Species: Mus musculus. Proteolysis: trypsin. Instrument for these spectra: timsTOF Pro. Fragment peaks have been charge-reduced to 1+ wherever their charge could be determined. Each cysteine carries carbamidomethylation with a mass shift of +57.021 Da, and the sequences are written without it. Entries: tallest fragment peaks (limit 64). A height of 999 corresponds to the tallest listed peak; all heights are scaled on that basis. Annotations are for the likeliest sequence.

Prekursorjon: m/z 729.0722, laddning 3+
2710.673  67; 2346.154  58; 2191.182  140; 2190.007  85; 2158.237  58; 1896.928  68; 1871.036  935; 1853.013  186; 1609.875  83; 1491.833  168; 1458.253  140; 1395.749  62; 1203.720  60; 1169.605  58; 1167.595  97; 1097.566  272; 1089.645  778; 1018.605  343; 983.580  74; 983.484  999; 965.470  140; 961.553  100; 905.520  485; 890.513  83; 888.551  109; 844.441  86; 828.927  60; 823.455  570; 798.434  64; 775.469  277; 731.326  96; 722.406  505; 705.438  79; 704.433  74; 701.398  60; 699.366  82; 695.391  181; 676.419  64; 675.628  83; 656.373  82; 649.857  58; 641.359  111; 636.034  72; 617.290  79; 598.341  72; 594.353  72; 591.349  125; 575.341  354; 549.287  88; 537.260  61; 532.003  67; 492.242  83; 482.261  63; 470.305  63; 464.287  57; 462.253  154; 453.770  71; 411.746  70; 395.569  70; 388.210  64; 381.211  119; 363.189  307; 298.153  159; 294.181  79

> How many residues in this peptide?
The peptide is 19 residues long.

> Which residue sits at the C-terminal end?
K (lysine).

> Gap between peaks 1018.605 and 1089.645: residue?
The gap is 71.040, which matches alanine (A), residue mass 71.037.

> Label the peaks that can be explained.
983.484: y8
1871.036: y17
1089.645: b10
823.455: y7
722.406: y6
905.520: b8
575.341: y5
1018.605: b9
363.189: y3
1853.013: y17-18
695.391: b6
298.153: b2-17
462.253: y4
965.470: y8-18
591.349: int PPVSPL
381.211: int PPVS
1167.595: y10
492.242: y8^2+
294.181: int PPV
388.210: b7-17^2+

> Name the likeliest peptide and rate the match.
WKPPVSPLLALCTFLVSEK - high

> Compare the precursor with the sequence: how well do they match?
The calculated value is m/z 729.0745, and the resulting error is -3.2 ppm.

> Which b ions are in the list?
b6, b8, b9 and b10.

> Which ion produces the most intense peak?
That peak, m/z 983.484, is y8: the last 8 residues (CTFLVSEK), charge 1+.

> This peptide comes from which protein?
SET domain-containing protein 4 (Setd4, P58467), residues 99 to 117.